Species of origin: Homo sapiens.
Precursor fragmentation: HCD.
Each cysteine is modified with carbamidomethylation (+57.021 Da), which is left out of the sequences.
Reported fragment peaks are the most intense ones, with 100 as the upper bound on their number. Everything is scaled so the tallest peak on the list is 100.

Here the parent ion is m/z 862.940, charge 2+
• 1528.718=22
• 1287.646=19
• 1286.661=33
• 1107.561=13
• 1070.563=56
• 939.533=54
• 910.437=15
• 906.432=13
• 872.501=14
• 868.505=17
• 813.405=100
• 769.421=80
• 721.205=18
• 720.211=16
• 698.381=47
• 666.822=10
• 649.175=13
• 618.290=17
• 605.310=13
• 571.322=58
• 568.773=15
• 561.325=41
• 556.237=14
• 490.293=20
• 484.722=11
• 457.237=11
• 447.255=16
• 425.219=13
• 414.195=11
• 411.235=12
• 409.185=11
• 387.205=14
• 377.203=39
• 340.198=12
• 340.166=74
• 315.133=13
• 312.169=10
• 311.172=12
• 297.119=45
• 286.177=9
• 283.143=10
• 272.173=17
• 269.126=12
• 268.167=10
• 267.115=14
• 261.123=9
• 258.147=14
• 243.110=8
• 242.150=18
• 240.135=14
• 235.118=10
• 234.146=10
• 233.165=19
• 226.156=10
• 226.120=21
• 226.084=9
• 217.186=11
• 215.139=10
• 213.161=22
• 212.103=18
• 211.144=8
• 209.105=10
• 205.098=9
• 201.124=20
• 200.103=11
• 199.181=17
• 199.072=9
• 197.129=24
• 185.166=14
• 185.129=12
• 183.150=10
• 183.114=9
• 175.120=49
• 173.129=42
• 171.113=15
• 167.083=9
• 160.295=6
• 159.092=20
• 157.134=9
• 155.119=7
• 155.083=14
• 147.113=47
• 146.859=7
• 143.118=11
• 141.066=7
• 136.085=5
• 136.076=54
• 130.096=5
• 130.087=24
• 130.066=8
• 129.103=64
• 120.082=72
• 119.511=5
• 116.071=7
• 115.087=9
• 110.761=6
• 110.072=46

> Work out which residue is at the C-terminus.
Lysine, written K.

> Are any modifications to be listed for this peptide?
No modification to report.

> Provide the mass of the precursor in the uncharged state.
Evaluating 2 × (m/z − 1.00728) gives 1723.865 Da.

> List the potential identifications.
VPGGGASEMAVAHALTEK, probability 99%

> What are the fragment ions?
y1+: 147.113
y3+: 377.203
y4+: 490.293
y5+: 561.325
y6+: 698.381
y7+: 769.421
y8+: 868.505
y9+: 939.533
y10+: 1070.563
y12+: 1286.661
y16+: 1528.718
y17++: 813.405
b2+: 197.129
b4+: 311.172
b14++: 618.290
y1-H2O+: 129.103
y1-NH3+: 130.087
y2-H2O+: 258.147
a3+: 226.156
internal PGG: 212.103
internal AVA: 242.150
internal GGGA: 243.110
internal ALT-H2O: 268.167
internal PGGG: 269.126
internal ALT: 286.177
immonium H: 110.072